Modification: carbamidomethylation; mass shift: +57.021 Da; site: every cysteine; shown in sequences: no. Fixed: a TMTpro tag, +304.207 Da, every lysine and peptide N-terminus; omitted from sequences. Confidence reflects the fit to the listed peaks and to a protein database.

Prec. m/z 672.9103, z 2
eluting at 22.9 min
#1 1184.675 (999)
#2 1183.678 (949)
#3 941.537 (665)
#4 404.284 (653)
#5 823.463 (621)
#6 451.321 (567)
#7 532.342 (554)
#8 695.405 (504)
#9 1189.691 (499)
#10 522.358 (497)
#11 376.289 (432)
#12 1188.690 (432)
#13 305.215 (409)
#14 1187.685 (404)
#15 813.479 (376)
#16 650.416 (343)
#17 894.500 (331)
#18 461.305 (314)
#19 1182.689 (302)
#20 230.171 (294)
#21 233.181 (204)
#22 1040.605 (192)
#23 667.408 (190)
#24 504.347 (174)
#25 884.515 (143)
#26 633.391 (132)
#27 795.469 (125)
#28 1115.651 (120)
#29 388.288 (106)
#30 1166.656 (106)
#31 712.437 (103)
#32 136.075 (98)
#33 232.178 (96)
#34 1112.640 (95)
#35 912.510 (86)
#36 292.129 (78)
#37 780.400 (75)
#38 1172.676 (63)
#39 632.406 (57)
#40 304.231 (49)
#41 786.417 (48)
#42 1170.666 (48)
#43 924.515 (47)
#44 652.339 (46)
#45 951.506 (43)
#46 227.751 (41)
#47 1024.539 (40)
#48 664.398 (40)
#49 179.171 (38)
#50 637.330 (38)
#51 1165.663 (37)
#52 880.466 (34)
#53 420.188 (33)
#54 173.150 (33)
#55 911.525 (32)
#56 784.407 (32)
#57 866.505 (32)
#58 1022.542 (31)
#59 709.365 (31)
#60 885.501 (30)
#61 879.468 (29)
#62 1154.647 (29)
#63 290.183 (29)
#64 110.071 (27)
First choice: VGAYQAK
Probability: 99%
Modified residues: only the fixed ones; Chemical formula: C49[13C]14H103N11[15N]4O16; Theoretical neutral mass: 1343.8058 Da; Protein match: Nucleolar protein 9 (NOP9, Q86U38); Position in protein: 415-421; Measured neutral mass: 1343.806 Da; Residues the ladder does not order: none
Fragment assignments: 451.321: y1, 522.358: y2, 650.416: y3, 813.479: y4, 884.515: y5, 941.537: y6, 404.284: b1, 461.305: b2, 532.342: b3, 695.405: b4, 823.463: b5, 894.500: b6, 632.406: y3-18, 633.391: y3-17, 795.469: y4-18, 924.515: y6-17, 376.289: a1, 504.347: a3, 667.408: a4, 866.505: a6, 664.398: prec-17(2+), 292.129: YQ internal, 420.188: GAYQ internal, 136.075: immonium Y, 305.215: whole tag

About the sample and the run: Species sampled: Homo sapiens. Conditions of this sample: material: cells. The digestion used trypsin. These are HCD spectra.